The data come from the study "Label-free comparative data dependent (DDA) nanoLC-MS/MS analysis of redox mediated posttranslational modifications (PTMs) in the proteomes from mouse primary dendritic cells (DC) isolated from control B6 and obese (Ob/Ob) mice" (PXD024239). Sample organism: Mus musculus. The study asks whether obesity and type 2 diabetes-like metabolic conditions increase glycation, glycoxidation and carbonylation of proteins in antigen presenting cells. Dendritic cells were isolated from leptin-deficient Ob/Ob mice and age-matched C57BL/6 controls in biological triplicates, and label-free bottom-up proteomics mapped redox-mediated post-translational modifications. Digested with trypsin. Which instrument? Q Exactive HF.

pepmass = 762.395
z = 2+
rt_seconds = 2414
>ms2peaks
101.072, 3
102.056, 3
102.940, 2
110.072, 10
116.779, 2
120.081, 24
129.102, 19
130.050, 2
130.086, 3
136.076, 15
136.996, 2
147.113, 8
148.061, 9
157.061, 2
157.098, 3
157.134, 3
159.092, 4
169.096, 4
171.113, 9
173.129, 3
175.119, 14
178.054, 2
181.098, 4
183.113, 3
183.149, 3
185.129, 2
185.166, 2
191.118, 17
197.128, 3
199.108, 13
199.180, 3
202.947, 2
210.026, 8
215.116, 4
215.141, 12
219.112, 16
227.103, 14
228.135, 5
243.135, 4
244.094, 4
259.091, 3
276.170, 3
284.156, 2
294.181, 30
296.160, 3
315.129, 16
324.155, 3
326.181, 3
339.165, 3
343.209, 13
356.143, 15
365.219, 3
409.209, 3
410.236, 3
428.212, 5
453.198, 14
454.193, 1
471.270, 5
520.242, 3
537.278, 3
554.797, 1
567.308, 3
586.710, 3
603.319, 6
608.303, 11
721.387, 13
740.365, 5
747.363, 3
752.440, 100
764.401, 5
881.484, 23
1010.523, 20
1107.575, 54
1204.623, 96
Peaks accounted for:
ion	m/z
y1 +R	175.12
y3 +PA	343.21
y4 +Q	471.27
y7 +PAL	752.44
y8 +E	881.48
y9 +E	1010.52
y10 +P	1107.58
y11 +P	1204.62
b2 +AF	219.11
y3-NH3	326.18
a2	191.12
internal AL-CO	157.13
internal PA	169.10
internal TP-CO	171.11
internal TP-H2O	181.10
internal AL	185.13
internal TP	199.11
internal PE	227.10
internal EE	259.09
internal TPP	296.16
internal PPE	324.16
internal PEE	356.14
internal PALQ	410.24
internal PPEE	453.20
immonium Q	101.07
immonium E	102.06
immonium F	120.08
Potential peptides:
#1 AFTPPEEPALQPAR, probability 99%
PTMs: none
Theoretical neutral mass: 1522.7780 Da
Intensity explained: 65%
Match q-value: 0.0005
Protein match: Ribosome biogenesis protein BOP1 (Bop1, P97452)
Location: 487-500
Organism: Mus musculus
Observed mass: 1522.775 Da
Residues whose order the peaks leave open: A1-F2, P8-L10, P12-A13